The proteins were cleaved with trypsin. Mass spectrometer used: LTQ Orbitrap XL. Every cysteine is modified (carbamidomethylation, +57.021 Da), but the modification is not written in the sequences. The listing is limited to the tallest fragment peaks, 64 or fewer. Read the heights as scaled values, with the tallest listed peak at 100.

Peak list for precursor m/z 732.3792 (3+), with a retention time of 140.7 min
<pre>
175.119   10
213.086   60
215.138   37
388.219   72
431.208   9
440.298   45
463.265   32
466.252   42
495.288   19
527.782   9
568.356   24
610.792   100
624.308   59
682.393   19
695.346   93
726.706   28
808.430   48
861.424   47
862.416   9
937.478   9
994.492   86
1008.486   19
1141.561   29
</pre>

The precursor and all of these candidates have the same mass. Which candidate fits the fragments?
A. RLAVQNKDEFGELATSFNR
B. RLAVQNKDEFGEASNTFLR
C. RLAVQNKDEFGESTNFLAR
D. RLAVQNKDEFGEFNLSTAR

A, i.e. RLAVQNKDEFGELATSFNR. Match counts for b and y ions: 12 for A, 10 for B, 10 for C and 10 for D.

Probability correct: 99%
Marked peaks: y1 = 175.12, b4 = 440.30, b8 2+ = 463.27, b9 2+ = 527.78, b5 = 568.36, y5 = 624.31, b6 = 682.39, y6 = 695.35, precursor-NH3 3+ = 726.71, y7 = 808.43, y8 = 937.48, y9 = 994.49, y10 = 1141.56